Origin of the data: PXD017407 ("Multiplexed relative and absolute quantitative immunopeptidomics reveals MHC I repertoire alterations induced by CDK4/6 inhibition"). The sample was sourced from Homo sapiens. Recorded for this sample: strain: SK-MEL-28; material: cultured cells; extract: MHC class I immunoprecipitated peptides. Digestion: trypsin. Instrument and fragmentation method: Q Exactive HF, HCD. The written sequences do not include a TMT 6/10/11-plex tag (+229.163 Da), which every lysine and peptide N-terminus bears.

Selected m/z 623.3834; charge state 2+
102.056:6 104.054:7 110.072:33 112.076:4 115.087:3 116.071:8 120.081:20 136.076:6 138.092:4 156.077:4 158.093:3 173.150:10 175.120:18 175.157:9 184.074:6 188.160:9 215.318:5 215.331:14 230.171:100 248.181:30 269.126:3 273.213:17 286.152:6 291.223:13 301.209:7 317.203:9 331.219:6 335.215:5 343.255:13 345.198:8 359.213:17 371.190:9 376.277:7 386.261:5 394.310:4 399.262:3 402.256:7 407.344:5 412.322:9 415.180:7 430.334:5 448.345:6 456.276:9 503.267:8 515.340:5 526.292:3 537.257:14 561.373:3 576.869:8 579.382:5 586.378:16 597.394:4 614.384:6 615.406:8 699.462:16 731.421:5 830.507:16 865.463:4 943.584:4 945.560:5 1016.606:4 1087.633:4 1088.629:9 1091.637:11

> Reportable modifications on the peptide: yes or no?
The answer is no.

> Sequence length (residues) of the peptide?
Residues: 9.

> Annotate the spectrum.
104.054 -> imm M, 158.093 -> y(1)-NH3, 175.120 -> y(1), 230.171 -> tag ion, 273.213 -> a(1), 286.152 -> y(2)-NH3, 301.209 -> b(1), 399.262 -> TIAL internal, 402.256 -> b(2), 515.340 -> b(3), 586.378 -> b(4), 614.384 -> precursor-H2O++, 699.462 -> b(5), 731.421 -> y(6), 830.507 -> b(6), 943.584 -> b(7), 945.560 -> y(8)

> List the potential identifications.
ATIALMIQR (confidence 99%)

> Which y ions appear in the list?
y1, y6 and y8.